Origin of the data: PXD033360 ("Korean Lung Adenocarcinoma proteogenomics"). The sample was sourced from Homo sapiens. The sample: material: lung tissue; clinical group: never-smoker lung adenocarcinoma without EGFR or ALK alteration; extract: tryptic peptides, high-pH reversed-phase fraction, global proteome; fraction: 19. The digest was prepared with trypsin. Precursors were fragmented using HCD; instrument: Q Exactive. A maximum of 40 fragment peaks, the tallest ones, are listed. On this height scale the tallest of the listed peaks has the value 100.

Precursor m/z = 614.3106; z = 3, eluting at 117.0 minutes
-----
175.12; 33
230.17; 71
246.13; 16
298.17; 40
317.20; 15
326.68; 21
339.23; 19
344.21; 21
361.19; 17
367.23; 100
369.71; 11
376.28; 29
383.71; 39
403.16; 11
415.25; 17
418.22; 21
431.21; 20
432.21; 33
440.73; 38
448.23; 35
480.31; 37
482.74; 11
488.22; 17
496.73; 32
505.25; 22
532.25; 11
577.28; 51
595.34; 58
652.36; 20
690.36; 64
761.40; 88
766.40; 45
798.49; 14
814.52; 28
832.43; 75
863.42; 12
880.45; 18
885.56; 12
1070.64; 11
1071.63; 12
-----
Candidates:
* [TMT6plex]-HLDGNNEAALEC[Carbamidomethyl]LR: near certain, 99%
Modifications: a TMT 6/10/11-plex tag on the N-terminus and carbamidomethylation on C12; Mass error: -0.0 ppm; Share of listed intensity explained: 80%; Bonds covered: 12 of 13; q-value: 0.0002; Protein: Interferon-induced protein with tetratricopeptide repeats 3 (IFIT3, O14879); Residues: 62-75; Organism: Homo sapiens; Observed mass: 1839.910 Da
Peak assignments:
y1 175.12
y3 448.23
y4 577.28
y5 690.36
y6 761.40
y7 832.43
b1 367.23
b2 480.31
b3 595.34
b3²⁺ 298.17
b4 652.36
b4²⁺ 326.68
b5 766.40
b5²⁺ 383.71
b6 880.45
b6²⁺ 440.73
b7²⁺ 505.25
y3-NH3 431.21
b6-NH3 863.42
b6-NH3²⁺ 432.21
b7-NH3²⁺ 496.73
b8-NH3²⁺ 532.25
a1 339.23
int. LEC[Carbamidomethyl] 403.16
tag ion 230.17